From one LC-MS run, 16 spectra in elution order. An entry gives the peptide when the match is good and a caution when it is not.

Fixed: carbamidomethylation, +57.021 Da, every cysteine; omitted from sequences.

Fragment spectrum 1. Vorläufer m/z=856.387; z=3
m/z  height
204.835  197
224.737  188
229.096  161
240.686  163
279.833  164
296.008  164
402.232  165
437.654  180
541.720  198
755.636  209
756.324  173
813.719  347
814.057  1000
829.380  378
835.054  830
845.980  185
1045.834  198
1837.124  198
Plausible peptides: no peptide assigned

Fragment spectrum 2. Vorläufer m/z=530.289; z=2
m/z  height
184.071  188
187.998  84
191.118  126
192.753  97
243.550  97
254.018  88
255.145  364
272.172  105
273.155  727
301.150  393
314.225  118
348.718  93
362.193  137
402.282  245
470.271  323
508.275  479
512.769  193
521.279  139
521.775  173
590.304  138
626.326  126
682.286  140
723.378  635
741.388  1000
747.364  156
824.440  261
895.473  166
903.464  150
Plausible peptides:
  FASQRPTPR: 0.70
  something else: 0.30
Assignments:
a2: 191.12
y2-NH3: 255.15
y2: 272.17
y4: 470.27
precursor-H2O^2+: 521.28
precursor-NH3^2+: 521.78
b5: 590.30
y7-NH3: 824.44
y8-NH3: 895.47

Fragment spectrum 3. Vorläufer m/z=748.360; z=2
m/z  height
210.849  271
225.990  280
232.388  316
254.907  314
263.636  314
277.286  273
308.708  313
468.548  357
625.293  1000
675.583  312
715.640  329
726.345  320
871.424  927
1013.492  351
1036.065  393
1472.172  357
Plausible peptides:
  TLREQQDSAYER: 0.60
  something else: 0.40
Assignments:
y5: 625.29
b7: 871.42

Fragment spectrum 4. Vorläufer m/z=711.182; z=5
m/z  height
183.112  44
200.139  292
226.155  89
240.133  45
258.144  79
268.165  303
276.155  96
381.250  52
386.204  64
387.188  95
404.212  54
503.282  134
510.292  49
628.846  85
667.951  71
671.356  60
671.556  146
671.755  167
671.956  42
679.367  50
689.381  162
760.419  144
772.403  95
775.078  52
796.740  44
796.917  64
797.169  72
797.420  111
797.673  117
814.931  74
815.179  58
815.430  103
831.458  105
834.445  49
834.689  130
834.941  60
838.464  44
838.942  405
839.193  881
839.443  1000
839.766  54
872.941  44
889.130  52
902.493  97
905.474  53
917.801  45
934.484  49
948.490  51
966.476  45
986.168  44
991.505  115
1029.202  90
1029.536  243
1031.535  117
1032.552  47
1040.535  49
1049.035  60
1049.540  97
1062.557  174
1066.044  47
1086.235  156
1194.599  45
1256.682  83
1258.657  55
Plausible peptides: unassigned

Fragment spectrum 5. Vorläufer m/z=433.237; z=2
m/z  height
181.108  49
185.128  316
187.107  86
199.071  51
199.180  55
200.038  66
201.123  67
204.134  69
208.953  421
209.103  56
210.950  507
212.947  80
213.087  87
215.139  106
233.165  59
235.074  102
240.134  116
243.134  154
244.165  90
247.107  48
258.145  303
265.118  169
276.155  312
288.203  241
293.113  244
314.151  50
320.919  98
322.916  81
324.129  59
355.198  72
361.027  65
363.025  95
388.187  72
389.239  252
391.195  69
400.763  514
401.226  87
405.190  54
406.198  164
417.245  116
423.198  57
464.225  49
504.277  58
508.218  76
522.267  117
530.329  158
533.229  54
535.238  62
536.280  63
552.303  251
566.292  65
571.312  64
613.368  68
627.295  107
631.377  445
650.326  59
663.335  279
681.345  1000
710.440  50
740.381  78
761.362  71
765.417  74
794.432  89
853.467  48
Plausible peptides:
  AIEYLEK: 0.90
Assignments:
b2: 185.13
y2-H2O: 258.15
y2: 276.16
internal-IEY-H2O: 388.19
y3: 389.24
internal-IEY: 406.20
internal-EYLE: 535.24
y4: 552.30
y5-H2O: 663.34
y5: 681.35
y6: 794.43

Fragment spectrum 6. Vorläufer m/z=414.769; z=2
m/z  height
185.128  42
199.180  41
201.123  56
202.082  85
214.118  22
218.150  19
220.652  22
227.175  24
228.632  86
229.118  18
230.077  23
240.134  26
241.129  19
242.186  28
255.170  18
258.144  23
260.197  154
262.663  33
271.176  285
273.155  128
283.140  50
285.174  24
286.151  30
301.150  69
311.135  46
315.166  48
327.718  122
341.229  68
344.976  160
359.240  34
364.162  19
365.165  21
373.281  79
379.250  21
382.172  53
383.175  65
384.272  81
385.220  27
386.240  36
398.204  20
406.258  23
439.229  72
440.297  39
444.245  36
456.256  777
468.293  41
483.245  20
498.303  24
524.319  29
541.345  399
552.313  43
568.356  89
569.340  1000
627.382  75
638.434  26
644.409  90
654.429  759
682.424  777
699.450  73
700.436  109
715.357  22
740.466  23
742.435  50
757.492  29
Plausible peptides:
  AIRDLLK: 0.80
  something else: 0.20
Assignments:
b2: 185.13
internal-LL-CO: 199.18
internal-DL-CO: 201.12
internal-LL: 227.18
b4^2+: 228.63
internal-DL: 229.12
y2-H2O: 242.19
y2: 260.20
b5^2+: 285.17
b3: 341.23
y3: 373.28
y6^2+: 379.25
internal-IRD: 385.22
precursor-NH3^2+: 406.26
b4-NH3: 439.23
b4: 456.26
internal-IRDL: 498.30
a5: 541.35
b5-NH3: 552.31
b5: 569.34
y5-NH3: 627.38
y5: 644.41
a6: 654.43
b6: 682.42
y6-NH3: 740.47
y6: 757.49

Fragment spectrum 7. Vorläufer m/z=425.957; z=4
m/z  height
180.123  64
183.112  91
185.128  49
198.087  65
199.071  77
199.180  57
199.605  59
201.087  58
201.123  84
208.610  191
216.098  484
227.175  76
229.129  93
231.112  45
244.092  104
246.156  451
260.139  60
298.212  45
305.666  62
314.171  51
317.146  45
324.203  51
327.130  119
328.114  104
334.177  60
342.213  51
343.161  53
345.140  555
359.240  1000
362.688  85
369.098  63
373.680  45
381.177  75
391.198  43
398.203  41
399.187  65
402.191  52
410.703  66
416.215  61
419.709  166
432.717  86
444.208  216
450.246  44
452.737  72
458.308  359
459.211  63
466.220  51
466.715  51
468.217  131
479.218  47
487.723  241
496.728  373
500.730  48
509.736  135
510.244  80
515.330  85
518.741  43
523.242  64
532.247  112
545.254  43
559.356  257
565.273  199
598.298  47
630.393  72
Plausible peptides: unknown

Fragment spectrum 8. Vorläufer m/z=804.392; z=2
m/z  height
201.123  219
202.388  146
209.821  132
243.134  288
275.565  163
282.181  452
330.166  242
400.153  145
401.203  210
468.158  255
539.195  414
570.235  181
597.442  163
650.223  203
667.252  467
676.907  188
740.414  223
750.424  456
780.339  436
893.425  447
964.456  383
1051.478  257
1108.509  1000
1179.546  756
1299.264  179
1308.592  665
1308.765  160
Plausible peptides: unidentified

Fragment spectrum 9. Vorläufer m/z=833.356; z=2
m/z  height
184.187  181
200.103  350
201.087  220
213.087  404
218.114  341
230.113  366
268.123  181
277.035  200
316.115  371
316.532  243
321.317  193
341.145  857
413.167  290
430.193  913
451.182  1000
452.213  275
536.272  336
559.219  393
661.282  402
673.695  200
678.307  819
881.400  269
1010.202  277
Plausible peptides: no peptide assigned

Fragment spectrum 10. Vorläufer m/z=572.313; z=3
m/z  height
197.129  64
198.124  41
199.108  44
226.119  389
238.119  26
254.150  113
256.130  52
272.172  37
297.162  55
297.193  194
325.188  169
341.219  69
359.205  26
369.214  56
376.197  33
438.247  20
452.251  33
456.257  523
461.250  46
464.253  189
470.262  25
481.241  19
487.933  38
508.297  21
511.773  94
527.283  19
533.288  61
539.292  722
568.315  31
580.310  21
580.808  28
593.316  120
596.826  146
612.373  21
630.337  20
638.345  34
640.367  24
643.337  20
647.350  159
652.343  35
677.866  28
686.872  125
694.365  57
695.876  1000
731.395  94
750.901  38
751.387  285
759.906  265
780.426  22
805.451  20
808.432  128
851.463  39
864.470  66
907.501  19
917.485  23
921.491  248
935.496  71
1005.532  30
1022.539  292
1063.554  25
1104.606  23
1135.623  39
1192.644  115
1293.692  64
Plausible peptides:
  VPVENVRWLGKMMR: 0.30
  something else: 0.70
Assignments:
b2: 197.13
y7^2+: 461.25
b5: 539.29
y9-NH3^2+: 580.31
y9-NH3^2+ isotope: 580.81
b6: 638.35
y12-H2O^2+: 750.90
y12-NH3^2+: 751.39
y12^2+: 759.91
y13^2+: 808.43
y7: 921.49

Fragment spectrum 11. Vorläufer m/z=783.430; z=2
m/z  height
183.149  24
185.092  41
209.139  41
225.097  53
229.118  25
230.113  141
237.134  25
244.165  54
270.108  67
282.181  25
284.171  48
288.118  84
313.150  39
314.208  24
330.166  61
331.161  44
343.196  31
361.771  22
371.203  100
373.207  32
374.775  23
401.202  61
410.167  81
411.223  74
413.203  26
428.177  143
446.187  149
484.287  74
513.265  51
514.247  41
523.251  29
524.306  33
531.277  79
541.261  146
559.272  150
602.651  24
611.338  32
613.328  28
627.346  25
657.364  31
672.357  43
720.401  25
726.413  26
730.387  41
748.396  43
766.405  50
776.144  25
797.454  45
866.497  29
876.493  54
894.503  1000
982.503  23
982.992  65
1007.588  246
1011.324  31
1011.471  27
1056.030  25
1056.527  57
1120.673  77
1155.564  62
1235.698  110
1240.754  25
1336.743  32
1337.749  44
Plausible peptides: unidentified

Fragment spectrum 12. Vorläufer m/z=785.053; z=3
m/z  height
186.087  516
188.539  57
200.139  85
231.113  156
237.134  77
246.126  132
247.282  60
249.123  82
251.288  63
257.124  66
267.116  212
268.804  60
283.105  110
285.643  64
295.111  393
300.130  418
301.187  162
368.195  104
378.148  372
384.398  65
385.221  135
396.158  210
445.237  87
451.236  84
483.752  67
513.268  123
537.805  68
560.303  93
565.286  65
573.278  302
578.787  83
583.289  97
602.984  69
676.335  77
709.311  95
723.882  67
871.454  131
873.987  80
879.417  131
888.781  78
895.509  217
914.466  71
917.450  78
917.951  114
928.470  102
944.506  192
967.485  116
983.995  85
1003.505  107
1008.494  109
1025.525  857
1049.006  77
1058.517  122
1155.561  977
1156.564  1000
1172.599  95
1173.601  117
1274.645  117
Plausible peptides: not identified

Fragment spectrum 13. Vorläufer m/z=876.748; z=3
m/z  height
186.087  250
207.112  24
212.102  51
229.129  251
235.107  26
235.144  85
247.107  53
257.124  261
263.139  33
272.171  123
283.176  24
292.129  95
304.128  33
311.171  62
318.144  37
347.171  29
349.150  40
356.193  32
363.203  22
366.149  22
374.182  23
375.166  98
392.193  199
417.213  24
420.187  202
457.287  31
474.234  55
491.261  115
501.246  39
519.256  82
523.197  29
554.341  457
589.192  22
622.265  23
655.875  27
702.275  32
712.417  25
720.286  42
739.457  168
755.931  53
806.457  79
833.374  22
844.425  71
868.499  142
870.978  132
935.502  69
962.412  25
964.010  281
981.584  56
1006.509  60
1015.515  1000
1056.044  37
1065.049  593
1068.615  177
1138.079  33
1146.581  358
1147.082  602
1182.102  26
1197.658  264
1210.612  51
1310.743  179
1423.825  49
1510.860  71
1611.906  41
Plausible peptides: no peptide assigned

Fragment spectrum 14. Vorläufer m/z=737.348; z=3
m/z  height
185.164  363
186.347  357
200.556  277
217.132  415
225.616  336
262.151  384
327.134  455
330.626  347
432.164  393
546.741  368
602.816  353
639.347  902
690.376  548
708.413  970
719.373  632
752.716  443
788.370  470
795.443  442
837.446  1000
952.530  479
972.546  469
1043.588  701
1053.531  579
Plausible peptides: none found

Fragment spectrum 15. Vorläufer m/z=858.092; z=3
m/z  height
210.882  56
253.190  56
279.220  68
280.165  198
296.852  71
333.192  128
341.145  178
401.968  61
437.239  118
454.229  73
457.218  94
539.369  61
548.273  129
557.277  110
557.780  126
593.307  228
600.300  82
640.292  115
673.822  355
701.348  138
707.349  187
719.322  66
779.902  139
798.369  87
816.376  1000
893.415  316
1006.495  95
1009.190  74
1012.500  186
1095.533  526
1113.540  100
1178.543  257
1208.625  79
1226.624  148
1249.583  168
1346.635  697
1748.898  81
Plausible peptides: not identified

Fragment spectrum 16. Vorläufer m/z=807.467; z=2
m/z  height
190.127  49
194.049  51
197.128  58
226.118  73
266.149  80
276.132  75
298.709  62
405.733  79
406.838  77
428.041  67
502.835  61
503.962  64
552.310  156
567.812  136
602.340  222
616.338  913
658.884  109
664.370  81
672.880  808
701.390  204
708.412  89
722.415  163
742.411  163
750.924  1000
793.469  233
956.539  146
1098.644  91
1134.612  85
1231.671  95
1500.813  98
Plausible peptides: unidentified

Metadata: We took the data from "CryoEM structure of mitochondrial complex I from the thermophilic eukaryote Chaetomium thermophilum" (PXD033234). Sample organism: Thermochaetoides thermophila. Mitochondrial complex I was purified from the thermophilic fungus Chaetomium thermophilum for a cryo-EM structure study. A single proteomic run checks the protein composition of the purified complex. Purified complex I reduced with TCEP, alkylated with IAA, digested on S-Trap, C18 desalted; nanoLC on 50 cm C18 column, 45 min gradient, Orbitrap Fusion Lumos data-dependent HCD. Experimental condition: material: purified mitochondrial complex I. Proteins were proteolysed with trypsin. Acquired on Orbitrap Fusion Lumos with HCD.